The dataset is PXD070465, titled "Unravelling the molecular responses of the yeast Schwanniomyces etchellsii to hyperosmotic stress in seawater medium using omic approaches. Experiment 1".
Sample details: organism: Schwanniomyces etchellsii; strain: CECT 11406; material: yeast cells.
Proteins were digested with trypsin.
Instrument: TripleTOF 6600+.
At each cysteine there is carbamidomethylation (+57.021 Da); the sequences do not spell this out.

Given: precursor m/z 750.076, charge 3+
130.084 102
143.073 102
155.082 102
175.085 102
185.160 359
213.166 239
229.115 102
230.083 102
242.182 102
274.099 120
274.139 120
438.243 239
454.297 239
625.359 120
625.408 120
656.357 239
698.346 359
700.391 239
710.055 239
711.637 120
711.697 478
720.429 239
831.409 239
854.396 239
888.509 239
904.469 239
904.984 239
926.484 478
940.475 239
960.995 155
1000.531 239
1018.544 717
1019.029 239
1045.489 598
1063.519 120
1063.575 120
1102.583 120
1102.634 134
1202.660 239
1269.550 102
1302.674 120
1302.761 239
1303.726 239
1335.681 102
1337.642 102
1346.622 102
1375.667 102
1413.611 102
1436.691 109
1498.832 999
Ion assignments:
y17^2	1018.544
b16^2	926.484
y6-H2O	720.429
y8	1000.531
y5	625.359
b10-H2O	1102.583
y1-NH3	130.084
Interpretation: LVLADGRFTFQDFLDIIHK (weak)